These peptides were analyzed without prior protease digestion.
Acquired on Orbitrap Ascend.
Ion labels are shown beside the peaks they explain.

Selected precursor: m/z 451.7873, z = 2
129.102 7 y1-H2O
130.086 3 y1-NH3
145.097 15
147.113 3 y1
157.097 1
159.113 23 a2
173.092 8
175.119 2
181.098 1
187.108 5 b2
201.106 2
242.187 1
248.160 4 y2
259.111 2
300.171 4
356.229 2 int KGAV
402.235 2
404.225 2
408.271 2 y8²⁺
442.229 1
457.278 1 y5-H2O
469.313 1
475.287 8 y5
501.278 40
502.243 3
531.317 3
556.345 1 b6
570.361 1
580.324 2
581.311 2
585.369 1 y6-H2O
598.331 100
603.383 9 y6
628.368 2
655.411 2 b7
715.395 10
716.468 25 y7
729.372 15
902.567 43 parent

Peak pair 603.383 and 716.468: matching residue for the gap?
Delta = 113.085; match: leucine or isoleucine (L/I) (residue mass 113.084).

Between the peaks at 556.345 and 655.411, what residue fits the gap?
That is a gap of 99.066, so it matches valine (V) (residue mass 99.068).

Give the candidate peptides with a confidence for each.
SVLKGAVTK
Confidence in the match: confident
Likely also present: TAMPPGTAR [z=2] - b2 173.092, y1 175.119, y4 404.225, y5 501.278, y6 598.331, y7 729.372